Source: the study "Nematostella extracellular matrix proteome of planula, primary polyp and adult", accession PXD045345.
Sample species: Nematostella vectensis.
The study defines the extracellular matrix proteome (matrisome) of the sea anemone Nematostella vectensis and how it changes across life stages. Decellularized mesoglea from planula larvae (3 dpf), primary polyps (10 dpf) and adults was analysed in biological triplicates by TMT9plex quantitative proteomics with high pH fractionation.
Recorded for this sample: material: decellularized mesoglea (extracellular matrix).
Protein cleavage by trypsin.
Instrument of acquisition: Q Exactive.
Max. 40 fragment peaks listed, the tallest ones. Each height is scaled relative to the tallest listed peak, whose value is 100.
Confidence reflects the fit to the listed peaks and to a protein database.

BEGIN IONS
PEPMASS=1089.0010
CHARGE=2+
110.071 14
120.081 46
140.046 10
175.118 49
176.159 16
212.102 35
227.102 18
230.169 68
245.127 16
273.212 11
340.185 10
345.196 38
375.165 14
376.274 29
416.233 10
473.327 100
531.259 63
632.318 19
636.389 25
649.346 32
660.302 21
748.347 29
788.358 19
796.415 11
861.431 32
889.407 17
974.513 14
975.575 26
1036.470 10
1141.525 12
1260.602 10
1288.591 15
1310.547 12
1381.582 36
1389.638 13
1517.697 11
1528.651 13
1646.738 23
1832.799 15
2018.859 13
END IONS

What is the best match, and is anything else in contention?
(tmt)-DADEQTFC(cam)NAFPFMVR
Probability correct: 0.99

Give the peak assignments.
F immonium	120.081
y1	175.118
intact tag	230.169
internal-FP	245.127
b1	345.196
b2	416.233
b3	531.259
y5-NH3	632.318
y5	649.346
b4	660.302
b5	788.358
y6	796.415
b6	889.407
b7	1036.470
y9	1141.525
y10	1288.591
b9	1310.547
b10	1381.582
y11	1389.638
y12	1517.697
b11	1528.651
y13	1646.738
y15	1832.799